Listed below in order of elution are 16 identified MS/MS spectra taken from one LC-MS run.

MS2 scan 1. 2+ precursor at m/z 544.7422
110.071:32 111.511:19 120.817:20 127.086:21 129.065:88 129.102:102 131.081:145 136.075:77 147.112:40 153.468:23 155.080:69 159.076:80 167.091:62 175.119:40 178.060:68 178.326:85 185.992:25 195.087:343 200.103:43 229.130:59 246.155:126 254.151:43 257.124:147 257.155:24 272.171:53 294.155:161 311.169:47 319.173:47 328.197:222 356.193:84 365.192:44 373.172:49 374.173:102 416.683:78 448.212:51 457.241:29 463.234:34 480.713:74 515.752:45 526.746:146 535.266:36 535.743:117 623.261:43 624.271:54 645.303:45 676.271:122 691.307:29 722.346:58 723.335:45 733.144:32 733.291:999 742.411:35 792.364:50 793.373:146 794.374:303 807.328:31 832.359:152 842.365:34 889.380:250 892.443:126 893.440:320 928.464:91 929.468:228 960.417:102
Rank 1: GAAGVGC(nem)ESGR (confident)
Ion assignments: 129.065 (b(2)), 175.119 (y(1)), 200.103 (b(3)), 229.130 (a(4)), 257.124 (b(4)), 319.173 (y(3)), 328.197 (a(5)), 356.193 (b(5)), 416.683 (y(7) 2+), 448.212 (y(4)), 480.713 (y(9) 2+), 623.261 (b(7)-H2O), 676.271 (y(5)), 733.291 (y(6)), 832.359 (y(7)), 889.380 (y(8)), 960.417 (y(9))

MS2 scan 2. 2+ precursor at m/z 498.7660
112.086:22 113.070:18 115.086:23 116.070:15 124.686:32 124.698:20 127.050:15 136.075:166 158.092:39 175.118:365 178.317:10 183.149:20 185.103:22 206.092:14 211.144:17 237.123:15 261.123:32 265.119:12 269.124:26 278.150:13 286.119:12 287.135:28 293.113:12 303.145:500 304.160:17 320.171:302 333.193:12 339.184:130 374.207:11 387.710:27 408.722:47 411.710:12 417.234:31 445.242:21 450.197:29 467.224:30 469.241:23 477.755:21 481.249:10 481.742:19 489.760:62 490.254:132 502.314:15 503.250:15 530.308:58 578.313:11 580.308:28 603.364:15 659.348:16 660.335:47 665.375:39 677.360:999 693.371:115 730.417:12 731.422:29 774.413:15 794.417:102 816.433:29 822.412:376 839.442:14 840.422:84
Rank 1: YRPLYER (confident)
Ion assignments: 112.086 (immonium R-NH3), 136.075 (immonium Y), 158.092 (y(1)-NH3), 175.118 (y(1)), 183.149 (int PL-CO), 211.144 (int PL), 265.119 (int YE-CO), 287.135 (y(2)-NH3), 293.113 (int YE), 303.145 (b(2)-NH3), 304.160 (y(2)), 320.171 (b(2)), 339.184 (y(5) 2+), 374.207 (int PLY), 408.722 (y(6)-NH3 2+), 411.710 (b(6) 2+), 417.234 (y(6) 2+), 450.197 (y(3)-NH3), 467.224 (y(3)), 489.760 (p-H2O 2+), 490.254 (p-NH3 2+), 502.314 (a(4)), 503.250 (int PLYE), 530.308 (b(4)), 580.308 (y(4)), 659.348 (y(5)-H2O), 660.335 (y(5)-NH3), 665.375 (a(5)), 677.360 (y(5)), 693.371 (b(5)), 794.417 (a(6)), 816.433 (y(6)-NH3), 822.412 (b(6))

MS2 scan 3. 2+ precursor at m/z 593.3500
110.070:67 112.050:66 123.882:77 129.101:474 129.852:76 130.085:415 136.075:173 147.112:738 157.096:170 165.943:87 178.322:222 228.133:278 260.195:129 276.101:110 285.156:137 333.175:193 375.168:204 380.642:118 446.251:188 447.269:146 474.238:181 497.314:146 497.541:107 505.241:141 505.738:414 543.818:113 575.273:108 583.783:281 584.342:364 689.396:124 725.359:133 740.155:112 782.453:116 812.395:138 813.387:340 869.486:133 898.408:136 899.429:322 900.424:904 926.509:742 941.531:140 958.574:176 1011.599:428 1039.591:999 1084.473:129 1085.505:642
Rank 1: VQIRPTSSGLK (confident)
Ion assignments: 129.101 (y(1)-H2O), 130.085 (y(1)-NH3), 147.112 (y(1)), 228.133 (b(2)), 260.195 (y(2)), 497.314 (b(4)), 543.818 (y(10) 2+), 584.342 (p-H2O 2+), 689.396 (y(7)), 782.453 (b(7)), 869.486 (b(8)), 926.509 (b(9)), 941.531 (y(9)-NH3), 958.574 (y(9)), 1011.599 (a(10)), 1039.591 (b(10))

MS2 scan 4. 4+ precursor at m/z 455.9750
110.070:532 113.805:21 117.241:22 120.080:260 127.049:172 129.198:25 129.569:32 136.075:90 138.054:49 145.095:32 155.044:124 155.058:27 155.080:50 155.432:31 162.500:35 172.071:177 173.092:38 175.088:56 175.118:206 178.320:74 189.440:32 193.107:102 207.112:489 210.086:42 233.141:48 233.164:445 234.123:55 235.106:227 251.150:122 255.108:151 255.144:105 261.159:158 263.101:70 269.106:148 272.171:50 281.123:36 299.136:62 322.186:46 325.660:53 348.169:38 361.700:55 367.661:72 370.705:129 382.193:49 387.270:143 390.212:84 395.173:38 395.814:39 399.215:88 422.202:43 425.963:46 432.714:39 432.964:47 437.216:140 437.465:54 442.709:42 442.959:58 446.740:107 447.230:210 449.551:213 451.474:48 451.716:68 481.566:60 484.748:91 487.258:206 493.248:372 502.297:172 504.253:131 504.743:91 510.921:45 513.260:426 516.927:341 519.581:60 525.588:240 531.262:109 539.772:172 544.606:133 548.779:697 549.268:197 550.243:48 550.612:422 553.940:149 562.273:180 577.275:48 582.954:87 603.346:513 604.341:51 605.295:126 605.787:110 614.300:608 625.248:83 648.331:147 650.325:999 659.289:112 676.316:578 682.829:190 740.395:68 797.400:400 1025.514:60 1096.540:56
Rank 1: GNTALHMAGGNGHTDIVR (confident)
Ion assignments: 110.070 (immonium H), 145.095 (int TA-CO), 155.044 (b(2)-NH3), 155.080 (int TA-H2O), 172.071 (b(2)), 173.092 (int TA), 175.118 (y(1)), 251.150 (int LH), 255.108 (b(3)-H2O), 269.106 (int HM), 322.186 (int ALH), 361.700 (y(6)-H2O 2+), 370.705 (y(6) 2+), 387.270 (y(3)), 390.212 (y(7)-H2O 2+), 399.215 (y(7) 2+), 447.230 (y(8)-H2O 2+), 451.474 (p-H2O 4+), 451.716 (p-NH3 4+), 484.748 (y(9) 2+), 493.248 (y(14) 3+), 502.297 (y(4)), 504.253 (y(10)-H2O 2+), 504.743 (y(10)-NH3 2+), 513.260 (y(10) 2+), 516.927 (y(15) 3+), 539.772 (y(11)-H2O 2+), 548.779 (y(11) 2+), 550.612 (y(16) 3+), 577.275 (b(6)-NH3), 603.346 (y(5)), 605.295 (y(12)-H2O 2+), 605.787 (y(12)-NH3 2+), 614.300 (y(12) 2+), 682.829 (y(13) 2+), 740.395 (y(6)), 1025.514 (y(10)), 1096.540 (y(11))

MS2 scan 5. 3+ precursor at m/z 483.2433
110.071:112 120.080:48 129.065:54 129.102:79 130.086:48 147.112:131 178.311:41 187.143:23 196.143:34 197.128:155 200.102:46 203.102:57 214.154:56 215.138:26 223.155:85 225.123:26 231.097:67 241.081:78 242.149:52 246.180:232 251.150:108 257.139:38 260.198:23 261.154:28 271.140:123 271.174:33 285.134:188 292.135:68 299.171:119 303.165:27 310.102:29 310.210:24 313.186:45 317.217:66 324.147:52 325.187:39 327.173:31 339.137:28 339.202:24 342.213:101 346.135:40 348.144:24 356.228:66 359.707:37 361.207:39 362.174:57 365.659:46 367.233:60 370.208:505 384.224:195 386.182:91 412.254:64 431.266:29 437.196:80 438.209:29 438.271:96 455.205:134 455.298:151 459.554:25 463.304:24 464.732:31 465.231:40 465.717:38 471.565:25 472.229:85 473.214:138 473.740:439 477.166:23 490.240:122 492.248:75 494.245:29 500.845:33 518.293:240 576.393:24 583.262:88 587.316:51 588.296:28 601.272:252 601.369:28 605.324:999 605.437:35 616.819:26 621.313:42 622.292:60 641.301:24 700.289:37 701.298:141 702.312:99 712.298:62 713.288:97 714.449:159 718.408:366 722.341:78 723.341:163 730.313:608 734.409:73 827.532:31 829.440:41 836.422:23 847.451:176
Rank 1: HFTSQELSSNGLK (confident)
Ion assignments: 110.071 (immonium H), 120.080 (immonium F), 129.102 (y(1)-H2O), 130.086 (y(1)-NH3), 147.112 (y(1)), 257.139 (a(2)), 260.198 (y(2)), 285.134 (b(2)), 292.135 (b(5)-H2O 2+), 303.165 (y(6) 2+), 317.217 (y(3)), 346.135 (int SSNG), 359.707 (y(7) 2+), 365.659 (b(6) 2+), 386.182 (b(3)), 431.266 (y(4)), 455.205 (b(4)-H2O), 465.717 (b(8) 2+), 473.214 (b(4)), 518.293 (y(5)), 583.262 (b(5)-H2O), 587.316 (y(6)-H2O), 588.296 (y(6)-NH3), 601.272 (b(5)), 605.324 (y(6)), 712.298 (b(6)-H2O), 713.288 (b(6)-NH3), 718.408 (y(7)), 730.313 (b(6)), 829.440 (y(8)-H2O), 847.451 (y(8))

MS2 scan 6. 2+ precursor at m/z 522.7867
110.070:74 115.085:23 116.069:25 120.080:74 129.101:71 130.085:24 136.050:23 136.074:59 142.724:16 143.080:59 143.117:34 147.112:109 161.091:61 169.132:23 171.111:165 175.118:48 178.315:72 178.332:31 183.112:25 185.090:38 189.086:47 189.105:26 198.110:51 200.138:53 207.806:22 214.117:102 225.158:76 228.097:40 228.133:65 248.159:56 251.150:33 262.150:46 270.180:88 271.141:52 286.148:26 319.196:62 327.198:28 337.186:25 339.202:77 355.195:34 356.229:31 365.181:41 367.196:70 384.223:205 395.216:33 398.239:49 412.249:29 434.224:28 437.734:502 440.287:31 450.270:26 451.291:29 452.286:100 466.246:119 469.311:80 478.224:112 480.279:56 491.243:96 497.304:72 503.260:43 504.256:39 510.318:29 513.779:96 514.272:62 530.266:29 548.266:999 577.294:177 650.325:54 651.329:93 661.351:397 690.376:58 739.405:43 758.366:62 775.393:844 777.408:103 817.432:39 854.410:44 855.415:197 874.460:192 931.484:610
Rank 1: LGVNIGGDATK (confident)
Ion assignments: 129.101 (y(1)-H2O), 130.085 (y(1)-NH3), 143.117 (a(2)), 147.112 (y(1)), 171.111 (b(2)), 200.138 (int NI-CO), 214.117 (int VN), 228.133 (int NI), 248.159 (y(2)), 270.180 (b(3)), 271.141 (int GVN), 319.196 (y(3)), 356.229 (a(4)), 367.196 (b(4)-NH3), 384.223 (b(4)), 434.224 (y(4)), 437.734 (y(9) 2+), 466.246 (y(10) 2+), 469.311 (a(5)), 480.279 (b(5)-NH3), 491.243 (y(5)), 497.304 (b(5)), 513.779 (p-H2O 2+), 514.272 (p-NH3 2+), 548.266 (y(6)), 661.351 (y(7)), 758.366 (y(8)-NH3), 775.393 (y(8)), 874.460 (y(9)), 931.484 (y(10))

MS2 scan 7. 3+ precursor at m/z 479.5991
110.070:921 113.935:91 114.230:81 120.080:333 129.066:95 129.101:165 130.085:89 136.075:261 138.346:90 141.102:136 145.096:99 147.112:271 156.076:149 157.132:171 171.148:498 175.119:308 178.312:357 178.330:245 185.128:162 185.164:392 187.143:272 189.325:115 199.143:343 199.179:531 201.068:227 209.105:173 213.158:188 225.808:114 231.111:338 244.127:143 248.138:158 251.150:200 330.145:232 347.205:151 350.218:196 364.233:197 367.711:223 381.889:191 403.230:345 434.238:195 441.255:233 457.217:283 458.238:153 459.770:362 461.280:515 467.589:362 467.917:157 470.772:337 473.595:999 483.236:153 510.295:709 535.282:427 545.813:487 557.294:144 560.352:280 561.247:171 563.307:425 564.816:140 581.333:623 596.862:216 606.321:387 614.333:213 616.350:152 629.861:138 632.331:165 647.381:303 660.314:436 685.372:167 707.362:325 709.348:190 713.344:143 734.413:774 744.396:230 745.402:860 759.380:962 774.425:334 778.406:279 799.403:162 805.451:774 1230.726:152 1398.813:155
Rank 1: QFAATIASSVSARK (confident)
Ion assignments: 120.080 (immonium F), 129.101 (y(1)-H2O), 130.085 (y(1)-NH3), 147.112 (y(1)), 244.127 (int AAT), 248.138 (a(2)), 330.145 (b(3)-NH3), 367.711 (y(7) 2+), 403.230 (y(8) 2+), 459.770 (y(9) 2+), 461.280 (y(4)), 473.595 (p-H2O 3+), 510.295 (y(10) 2+), 545.813 (y(11) 2+), 560.352 (y(5)), 581.333 (y(12) 2+), 614.333 (b(6)-H2O), 632.331 (b(6)), 647.381 (y(6)), 685.372 (b(7)-H2O), 734.413 (y(7)), 805.451 (y(8))

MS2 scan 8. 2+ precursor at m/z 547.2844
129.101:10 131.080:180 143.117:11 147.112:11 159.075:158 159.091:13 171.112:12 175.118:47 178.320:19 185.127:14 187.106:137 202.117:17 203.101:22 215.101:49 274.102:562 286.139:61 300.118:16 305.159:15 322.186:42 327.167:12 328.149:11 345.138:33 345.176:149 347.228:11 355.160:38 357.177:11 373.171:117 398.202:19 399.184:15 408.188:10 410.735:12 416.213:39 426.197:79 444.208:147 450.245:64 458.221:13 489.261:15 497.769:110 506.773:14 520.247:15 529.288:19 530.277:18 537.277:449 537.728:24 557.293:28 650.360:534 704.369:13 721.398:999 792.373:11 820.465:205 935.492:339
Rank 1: SADVAISQFR (confident)
Ion assignments: 131.080 (a(2)), 143.117 (int VA-CO), 159.075 (b(2)), 171.112 (int VA), 175.118 (y(1)), 185.127 (int AI), 187.106 (int DV-CO), 215.101 (int DV), 274.102 (b(3)), 286.139 (int ADV), 305.159 (y(2)-NH3), 322.186 (y(2)), 345.176 (a(4)), 355.160 (b(4)-H2O), 357.177 (int ADVA), 373.171 (b(4)), 410.735 (y(7) 2+), 416.213 (a(5)), 426.197 (b(5)-H2O), 444.208 (b(5)), 450.245 (y(3)), 520.247 (y(4)-NH3), 537.277 (y(4)), 557.293 (b(6)), 650.360 (y(5)), 704.369 (y(6)-NH3), 721.398 (y(6)), 820.465 (y(7)), 935.492 (y(8))

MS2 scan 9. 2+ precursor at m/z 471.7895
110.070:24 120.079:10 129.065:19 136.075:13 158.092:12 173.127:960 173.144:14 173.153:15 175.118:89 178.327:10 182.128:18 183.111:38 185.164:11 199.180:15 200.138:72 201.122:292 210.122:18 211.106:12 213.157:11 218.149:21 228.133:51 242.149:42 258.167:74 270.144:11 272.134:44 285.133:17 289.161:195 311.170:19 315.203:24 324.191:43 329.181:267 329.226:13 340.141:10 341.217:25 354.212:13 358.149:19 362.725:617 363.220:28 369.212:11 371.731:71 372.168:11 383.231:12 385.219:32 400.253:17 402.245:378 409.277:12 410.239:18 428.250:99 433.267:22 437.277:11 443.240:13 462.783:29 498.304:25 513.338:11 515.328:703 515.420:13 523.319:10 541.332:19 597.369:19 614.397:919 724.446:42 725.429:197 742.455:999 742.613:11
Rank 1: SLQVLLNR (confident)
Ion assignments: 158.092 (y(1)-NH3), 173.127 (a(2)), 175.118 (y(1)), 183.111 (b(2)-H2O), 185.164 (int VL-CO), 200.138 (int QV-CO), 201.122 (b(2)), 213.157 (int VL), 228.133 (int QV), 242.149 (int LQ), 258.167 (y(4) 2+), 272.134 (y(2)-NH3), 289.161 (y(2)), 311.170 (b(3)-H2O), 329.181 (b(3)), 341.217 (int LQV), 363.220 (y(6)-NH3 2+), 371.731 (y(6) 2+), 385.219 (y(3)-NH3), 400.253 (a(4)), 402.245 (y(3)), 410.239 (b(4)-H2O), 428.250 (b(4)), 462.783 (p-H2O 2+), 498.304 (y(4)-NH3), 513.338 (a(5)), 515.328 (y(4)), 523.319 (b(5)-H2O), 541.332 (b(5)), 597.369 (y(5)-NH3), 614.397 (y(5)), 725.429 (y(6)-NH3), 742.455 (y(6))

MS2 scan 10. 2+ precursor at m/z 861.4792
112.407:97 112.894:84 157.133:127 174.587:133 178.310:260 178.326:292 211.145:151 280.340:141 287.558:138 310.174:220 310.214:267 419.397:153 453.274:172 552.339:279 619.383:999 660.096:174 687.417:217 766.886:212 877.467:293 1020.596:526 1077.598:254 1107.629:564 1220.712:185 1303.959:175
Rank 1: ALESTISPHVILATNR (fairly confident)
Ion assignments: 157.133 (a(2)), 453.274 (y(8)-H2O 2+), 687.417 (y(6)), 1020.596 (y(9)), 1107.629 (y(10)), 1220.712 (y(11))

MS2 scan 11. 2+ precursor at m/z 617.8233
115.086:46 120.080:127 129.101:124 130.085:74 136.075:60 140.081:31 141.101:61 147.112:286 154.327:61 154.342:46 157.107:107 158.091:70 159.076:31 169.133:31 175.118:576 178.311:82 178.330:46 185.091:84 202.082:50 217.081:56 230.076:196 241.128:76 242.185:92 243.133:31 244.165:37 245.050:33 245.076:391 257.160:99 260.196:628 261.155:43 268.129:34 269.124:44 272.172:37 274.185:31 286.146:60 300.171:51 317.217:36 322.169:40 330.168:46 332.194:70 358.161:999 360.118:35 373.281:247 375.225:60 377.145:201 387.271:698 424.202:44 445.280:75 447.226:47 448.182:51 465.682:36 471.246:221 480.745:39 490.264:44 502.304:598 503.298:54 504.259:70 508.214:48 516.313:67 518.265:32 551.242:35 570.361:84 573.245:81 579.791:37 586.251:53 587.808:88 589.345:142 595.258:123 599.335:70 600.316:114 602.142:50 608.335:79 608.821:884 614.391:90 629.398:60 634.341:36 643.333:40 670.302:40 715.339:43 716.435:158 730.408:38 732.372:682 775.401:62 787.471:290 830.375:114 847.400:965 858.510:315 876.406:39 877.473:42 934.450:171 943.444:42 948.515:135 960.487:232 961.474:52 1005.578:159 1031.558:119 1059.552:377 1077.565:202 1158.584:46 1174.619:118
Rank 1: NDFAASLAIANK (confident)
Ion assignments: 120.080 (immonium F), 129.101 (y(1)-H2O), 130.085 (y(1)-NH3), 147.112 (y(1)), 202.082 (a(2)), 230.076 (b(2)), 261.155 (y(2)), 332.194 (y(3)), 360.118 (b(3)-NH3), 377.145 (b(3)), 445.280 (y(4)), 448.182 (b(4)), 503.298 (y(10) 2+), 516.313 (y(5)), 608.821 (p-H2O 2+), 629.398 (y(6)), 716.435 (y(7)), 787.471 (y(8)), 858.510 (y(9)), 1005.578 (y(10))

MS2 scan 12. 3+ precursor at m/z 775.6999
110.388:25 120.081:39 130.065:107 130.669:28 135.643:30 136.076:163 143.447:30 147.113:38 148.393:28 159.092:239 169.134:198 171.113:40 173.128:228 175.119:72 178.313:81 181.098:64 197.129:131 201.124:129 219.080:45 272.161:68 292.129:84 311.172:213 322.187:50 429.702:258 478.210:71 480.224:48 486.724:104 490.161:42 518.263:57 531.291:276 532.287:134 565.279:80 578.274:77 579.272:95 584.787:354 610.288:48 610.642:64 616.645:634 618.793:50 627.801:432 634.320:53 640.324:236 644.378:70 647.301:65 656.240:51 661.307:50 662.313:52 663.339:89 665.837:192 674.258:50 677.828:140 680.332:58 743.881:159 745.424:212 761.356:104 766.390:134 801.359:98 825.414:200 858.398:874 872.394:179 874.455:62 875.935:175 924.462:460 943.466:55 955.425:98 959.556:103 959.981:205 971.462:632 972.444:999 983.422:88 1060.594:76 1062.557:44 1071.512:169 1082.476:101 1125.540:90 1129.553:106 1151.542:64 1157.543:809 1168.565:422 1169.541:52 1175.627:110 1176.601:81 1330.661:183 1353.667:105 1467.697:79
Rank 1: YQTGDHVAVWPVNPNDEVER (confident)
Ion assignments: 136.076 (immonium Y), 159.092 (immonium W), 169.134 (int PV-CO), 171.113 (int VA), 175.119 (y(1)), 197.129 (int PV), 292.129 (b(2)), 311.172 (int PVN), 429.702 (y(7) 2+), 478.210 (y(8)-NH3 2+), 486.724 (y(8) 2+), 579.272 (b(10) 2+), 584.787 (y(10) 2+), 618.793 (b(11)-H2O 2+), 627.801 (b(11) 2+), 647.301 (y(5)), 677.828 (y(11) 2+), 801.359 (b(7)), 858.398 (y(7)), 872.394 (b(8)), 943.466 (a(9)), 955.425 (y(8)-NH3), 971.462 (b(9)), 972.444 (y(8)), 1071.512 (y(9)), 1129.553 (a(10)), 1151.542 (y(10)-NH3), 1157.543 (b(10)), 1168.565 (y(10)), 1353.667 (b(12)), 1467.697 (b(13))

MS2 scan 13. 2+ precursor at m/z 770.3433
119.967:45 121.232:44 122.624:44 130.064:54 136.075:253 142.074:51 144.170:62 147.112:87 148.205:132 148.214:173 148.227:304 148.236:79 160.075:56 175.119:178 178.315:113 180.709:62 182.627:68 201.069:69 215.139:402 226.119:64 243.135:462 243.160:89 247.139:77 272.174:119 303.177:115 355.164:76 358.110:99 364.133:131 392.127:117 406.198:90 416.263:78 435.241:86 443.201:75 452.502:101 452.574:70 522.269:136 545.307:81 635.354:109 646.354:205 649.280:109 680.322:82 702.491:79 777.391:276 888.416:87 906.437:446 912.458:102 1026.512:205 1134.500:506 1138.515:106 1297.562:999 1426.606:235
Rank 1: IEYC(nem)EMTELQR (confident)
Ion assignments: 136.075 (immonium Y), 175.119 (y(1)), 215.139 (a(2)), 243.135 (b(2)), 303.177 (y(2)), 358.110 (int C(nem)E), 364.133 (int YC(nem)-CO), 392.127 (int YC(nem)), 406.198 (b(3)), 416.263 (y(3)), 545.307 (y(4)), 646.354 (y(5)), 649.280 (y(9) 2+), 777.391 (y(6)), 888.416 (y(7)-H2O), 906.437 (y(7)), 1134.500 (y(8)), 1297.562 (y(9)), 1426.606 (y(10))

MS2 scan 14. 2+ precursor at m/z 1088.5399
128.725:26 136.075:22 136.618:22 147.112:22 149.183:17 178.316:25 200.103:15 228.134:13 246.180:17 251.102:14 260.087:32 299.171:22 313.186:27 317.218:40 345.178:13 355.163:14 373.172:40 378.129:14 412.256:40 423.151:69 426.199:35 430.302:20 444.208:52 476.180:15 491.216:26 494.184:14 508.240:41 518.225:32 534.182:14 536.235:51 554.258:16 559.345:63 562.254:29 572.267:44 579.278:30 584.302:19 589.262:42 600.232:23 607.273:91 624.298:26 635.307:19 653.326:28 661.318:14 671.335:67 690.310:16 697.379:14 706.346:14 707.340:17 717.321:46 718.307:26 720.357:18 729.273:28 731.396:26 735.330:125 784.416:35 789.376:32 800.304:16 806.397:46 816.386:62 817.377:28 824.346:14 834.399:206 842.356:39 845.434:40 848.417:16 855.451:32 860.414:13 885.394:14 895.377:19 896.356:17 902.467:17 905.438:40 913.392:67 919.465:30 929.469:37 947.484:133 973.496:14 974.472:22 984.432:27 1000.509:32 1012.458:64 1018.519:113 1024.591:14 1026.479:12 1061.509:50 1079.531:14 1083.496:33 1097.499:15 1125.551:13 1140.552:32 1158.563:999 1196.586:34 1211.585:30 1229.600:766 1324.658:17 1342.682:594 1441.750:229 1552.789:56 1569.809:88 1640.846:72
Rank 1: YSGDLAQVIAPSENGDEIAVK (confident)
Ion assignments: 136.075 (immonium Y), 147.112 (y(1)), 200.103 (int AQ), 228.134 (int QV), 246.180 (y(2)), 251.102 (b(2)), 260.087 (int SGD), 299.171 (int AQV), 313.186 (int LAQ), 317.218 (y(3)), 373.172 (int SGDL), 412.256 (int LAQV), 423.151 (b(4)), 430.302 (y(4)), 508.240 (a(5)), 518.225 (b(5)-H2O), 536.235 (b(5)), 559.345 (y(5)), 579.278 (a(6)), 589.262 (b(6)-H2O), 607.273 (b(6)), 707.340 (a(7)), 717.321 (b(7)-H2O), 718.307 (b(7)-NH3), 731.396 (y(7)), 735.330 (b(7)), 816.386 (b(8)-H2O), 817.377 (b(8)-NH3), 834.399 (b(8)), 845.434 (y(8)), 929.469 (b(9)-H2O), 947.484 (b(9)), 974.472 (y(9)), 1000.509 (b(10)-H2O), 1018.519 (b(10)), 1061.509 (y(10)), 1079.531 (p-H2O 2+), 1140.552 (y(11)-H2O), 1158.563 (y(11)), 1211.585 (y(12)-H2O), 1229.600 (y(12)), 1342.682 (y(13)), 1441.750 (y(14)), 1552.789 (y(15)-NH3), 1569.809 (y(15)), 1640.846 (y(16))

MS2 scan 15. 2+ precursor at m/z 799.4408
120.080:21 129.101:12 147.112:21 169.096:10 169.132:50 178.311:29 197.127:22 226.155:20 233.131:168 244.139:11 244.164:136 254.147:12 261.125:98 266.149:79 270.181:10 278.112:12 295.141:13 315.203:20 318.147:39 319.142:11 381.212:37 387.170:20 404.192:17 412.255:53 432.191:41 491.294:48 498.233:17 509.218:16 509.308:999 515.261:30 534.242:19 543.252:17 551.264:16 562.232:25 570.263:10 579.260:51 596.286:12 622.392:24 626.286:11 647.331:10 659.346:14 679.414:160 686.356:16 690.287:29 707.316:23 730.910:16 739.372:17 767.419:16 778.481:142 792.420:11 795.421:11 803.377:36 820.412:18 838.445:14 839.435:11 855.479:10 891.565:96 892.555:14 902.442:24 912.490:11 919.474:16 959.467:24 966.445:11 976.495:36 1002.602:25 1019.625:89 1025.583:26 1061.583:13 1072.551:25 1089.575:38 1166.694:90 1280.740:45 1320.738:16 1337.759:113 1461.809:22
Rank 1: M(ox)LGNFQLVGIPPAPK (confident)
Ion assignments: 120.080 (immonium F), 129.101 (y(1)-H2O), 147.112 (y(1)), 169.096 (int PA), 197.127 (b(2)-CH4SO), 226.155 (y(2)-H2O), 233.131 (a(2)), 244.164 (y(2)), 261.125 (b(2)), 266.149 (int PPA), 270.181 (int LVG), 315.203 (y(3)), 318.147 (b(3)), 319.142 (int GNF), 412.255 (y(4)), 432.191 (b(4)), 509.308 (y(5)), 515.261 (b(5)-CH4SO), 551.264 (a(5)), 562.232 (b(5)-NH3), 579.260 (b(5)), 622.392 (y(6)), 679.414 (y(7)), 690.287 (b(6)-NH3), 707.316 (b(6)), 778.481 (y(8)), 803.377 (b(7)-NH3), 891.565 (y(9)), 902.442 (b(8)-NH3), 912.490 (b(9)-CH4SO), 919.474 (b(8)), 959.467 (b(9)-NH3), 976.495 (b(9)), 1002.602 (y(10)-NH3), 1019.625 (y(10)), 1025.583 (b(10)-CH4SO), 1061.583 (a(10)), 1072.551 (b(10)-NH3), 1089.575 (b(10)), 1166.694 (y(11)), 1280.740 (y(12)), 1320.738 (y(13)-NH3), 1337.759 (y(13))

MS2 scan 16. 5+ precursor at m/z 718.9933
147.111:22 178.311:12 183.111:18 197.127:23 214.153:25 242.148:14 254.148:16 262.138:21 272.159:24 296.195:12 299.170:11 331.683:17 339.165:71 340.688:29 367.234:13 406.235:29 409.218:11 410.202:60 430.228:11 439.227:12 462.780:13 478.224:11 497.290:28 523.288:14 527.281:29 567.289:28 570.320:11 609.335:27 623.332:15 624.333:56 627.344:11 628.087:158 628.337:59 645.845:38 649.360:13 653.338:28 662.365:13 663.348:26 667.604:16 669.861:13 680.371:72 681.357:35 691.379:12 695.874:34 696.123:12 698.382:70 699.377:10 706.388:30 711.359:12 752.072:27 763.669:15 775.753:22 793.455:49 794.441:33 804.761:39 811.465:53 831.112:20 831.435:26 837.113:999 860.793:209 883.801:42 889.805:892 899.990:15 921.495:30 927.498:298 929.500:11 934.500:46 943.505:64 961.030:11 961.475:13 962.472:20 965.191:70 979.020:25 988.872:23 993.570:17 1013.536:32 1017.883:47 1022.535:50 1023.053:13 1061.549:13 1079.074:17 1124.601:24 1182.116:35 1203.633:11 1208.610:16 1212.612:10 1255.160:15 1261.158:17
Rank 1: QLNALSALLSAPSAHPRPSTPLRPFSAVSPPPADK (confident)
Ion assignments: 147.111 (y(1)), 214.153 (a(2)), 242.148 (b(2)), 254.148 (int ALS-H2O), 262.138 (y(2)), 272.159 (int ALS), 299.170 (int LNA), 339.165 (b(3)-NH3), 409.218 (b(4)-H2O), 410.202 (b(4)-NH3), 430.228 (y(4)), 523.288 (b(5)-NH3), 527.281 (y(5)), 609.335 (b(6)-H2O), 624.333 (y(6)), 627.344 (b(6)), 680.371 (b(7)-H2O), 681.357 (b(7)-NH3), 698.382 (b(7)), 706.388 (y(20) 3+), 711.359 (y(7)), 752.072 (y(21) 3+), 775.753 (y(22) 3+), 793.455 (b(8)-H2O), 794.441 (b(8)-NH3), 804.761 (y(23) 3+), 811.465 (b(8)), 837.113 (y(24) 3+), 860.793 (y(25) 3+), 889.805 (y(26) 3+), 927.498 (y(27) 3+), 965.191 (y(28) 3+), 988.872 (y(29) 3+), 993.570 (b(10)-H2O), 1017.883 (y(30) 3+), 1212.612 (y(12)), 1255.160 (y(24) 2+)

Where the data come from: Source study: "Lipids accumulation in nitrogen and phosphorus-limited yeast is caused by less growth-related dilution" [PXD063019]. The study covers Yarrowia lipolytica and Rhodotorula toruloides. Recorded for this sample: strain: IFO0880; material: cells; method: label-free data-dependent acquisition, Orbitrap Fusion Lumos. The digesting enzyme was trypsin. How were the ions fragmented? By HCD.